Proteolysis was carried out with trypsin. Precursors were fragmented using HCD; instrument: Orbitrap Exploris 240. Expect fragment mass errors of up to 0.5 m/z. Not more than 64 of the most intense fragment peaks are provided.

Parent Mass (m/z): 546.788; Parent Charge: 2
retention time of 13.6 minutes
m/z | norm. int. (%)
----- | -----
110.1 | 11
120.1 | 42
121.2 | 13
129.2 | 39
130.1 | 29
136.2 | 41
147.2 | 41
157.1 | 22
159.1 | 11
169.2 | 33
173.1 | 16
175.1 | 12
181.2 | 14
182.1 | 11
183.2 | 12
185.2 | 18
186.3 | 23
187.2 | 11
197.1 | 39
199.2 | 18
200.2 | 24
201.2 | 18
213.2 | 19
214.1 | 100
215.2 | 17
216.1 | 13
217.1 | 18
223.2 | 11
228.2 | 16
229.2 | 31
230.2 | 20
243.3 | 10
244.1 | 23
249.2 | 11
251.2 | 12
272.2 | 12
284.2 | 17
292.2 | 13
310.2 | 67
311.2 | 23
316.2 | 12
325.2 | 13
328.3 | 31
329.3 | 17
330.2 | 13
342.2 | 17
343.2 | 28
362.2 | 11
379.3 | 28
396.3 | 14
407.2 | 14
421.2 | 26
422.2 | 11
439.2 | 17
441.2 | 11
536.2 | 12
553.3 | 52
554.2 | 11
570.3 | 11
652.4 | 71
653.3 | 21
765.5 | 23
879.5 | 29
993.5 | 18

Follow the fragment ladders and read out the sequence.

Neutral mass 1091.561 Da (precursor m/z 546.788, 2+).

From a start of water plus a proton (19.018), the y ions read from the C-terminal end:
y1 147.2: +128.2 = K/Q
y2 310.2: +163.0 = Y
y3 439.2: +129.0 = E
y4 553.3: +114.1 = N
y5 652.4: +99.1 = V
y7 879.5: +227.1 = perhaps A + R, or K/Q + V, or L/I + N (order unknown)
y8 993.5: +114.0 = N
Remaining mass between the last y ion and MH+: 99.1 = V

b ladder, starting at 1.007 for a proton, read from the N-terminus:
b2 214.1: +213.1 = perhaps G + R, or N + V (order unknown)
b3 328.3: +114.2 = N
b4 441.2: +112.9 = L/I

The sequence assigned to this spectrum is VNNIVNEYK, and its computed mass is 1091.561 Da. The steps do not tell L from I or K from Q, so the letters chosen there are not shown by the ladders.

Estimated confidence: 0.99
Ions assigned:
| m/z | ion |
|---|---|
| 129.2 | y1-H2O |
| 136.2 | Imm-Y |
| 147.2 | y1 |
| 186.3 | a2 |
| 197.1 | b2-NH3 |
| 214.1 | b2 |
| 292.2 | y2-H2O |
| 310.2 | y2 |
| 328.3 | b3 |
| 421.2 | y3-H2O |
| 439.2 | y3 |
| 441.2 | b4 |
| 536.2 | y4-NH3 |
| 553.3 | y4 |
| 554.2 | y4 M+1 |
| 652.4 | y5 |
| 653.3 | y5 M+1 |
| 765.5 | y6 or b7-H2O |
| 879.5 | y7 |
| 993.5 | y8 |